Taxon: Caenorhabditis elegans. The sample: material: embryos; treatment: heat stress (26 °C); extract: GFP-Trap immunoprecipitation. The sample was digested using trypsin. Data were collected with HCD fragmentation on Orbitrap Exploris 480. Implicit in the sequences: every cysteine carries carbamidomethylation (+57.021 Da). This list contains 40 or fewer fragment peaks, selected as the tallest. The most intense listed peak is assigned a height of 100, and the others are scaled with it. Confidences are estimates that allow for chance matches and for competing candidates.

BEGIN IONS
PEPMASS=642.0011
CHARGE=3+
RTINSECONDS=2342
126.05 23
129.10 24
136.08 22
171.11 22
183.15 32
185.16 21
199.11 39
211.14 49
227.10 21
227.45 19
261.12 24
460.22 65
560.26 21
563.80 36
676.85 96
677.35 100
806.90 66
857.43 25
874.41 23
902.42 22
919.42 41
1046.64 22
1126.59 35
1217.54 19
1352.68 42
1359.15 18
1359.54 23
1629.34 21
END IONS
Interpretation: LPTPYPEPSHVVAFNQK
Chance of being right: 0.90
Monoisotopic mass: 1922.9890 Da
Error: -3.9 ppm
Bonds covered: 4 of 16
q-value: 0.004
Protein match: Anaphase-promoting complex subunit 4-like WD40 domain-containing protein (swd-2.1, Q18404)
Protein's organism: Caenorhabditis elegans
Residues whose order the peaks leave open: L1-P2, P4-Y5, P6-E7, P8-K17
Ion assignments: 129.10 y1-H2O | 136.08 imm(Y) | 171.11 int VA | 183.15 a2 | 199.11 int PT | 211.14 b2 | 227.10 int PE | 563.80 y10^2 | 676.85 y12^2 | 677.35 y12^2 M+1 | 806.90 y14^2 | 857.43 y15^2 | 1126.59 y10 | 1352.68 y12